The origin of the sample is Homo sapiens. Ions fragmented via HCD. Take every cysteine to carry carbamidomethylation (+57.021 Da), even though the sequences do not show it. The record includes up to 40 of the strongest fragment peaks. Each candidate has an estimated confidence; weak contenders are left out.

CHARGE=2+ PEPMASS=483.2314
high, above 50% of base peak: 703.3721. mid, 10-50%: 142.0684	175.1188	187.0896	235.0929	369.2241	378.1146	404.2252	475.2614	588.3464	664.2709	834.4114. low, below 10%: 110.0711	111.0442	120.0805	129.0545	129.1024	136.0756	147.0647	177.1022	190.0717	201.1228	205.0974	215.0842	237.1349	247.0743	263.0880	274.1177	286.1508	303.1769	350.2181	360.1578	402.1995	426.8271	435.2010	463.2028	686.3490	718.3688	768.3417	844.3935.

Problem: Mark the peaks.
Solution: 175.1188 -> y1 | 303.1769 -> y2 | 404.2252 -> y3 | 475.2614 -> y4 | 588.3464 -> y5 | 703.3721 -> y6 | 834.4114 -> y7 | 263.0880 -> b2 | 378.1146 -> b3 | 286.1508 -> y2-NH3 | 686.3490 -> y6-NH3 | 235.0929 -> a2 | 247.0743 -> MD internal | 360.1578 -> MDI internal

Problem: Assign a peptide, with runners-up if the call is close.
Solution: MMDIATQR - 99%

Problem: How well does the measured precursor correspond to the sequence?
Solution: The theoretical value, m/z 483.2308, yields a relative error of +1.3 ppm.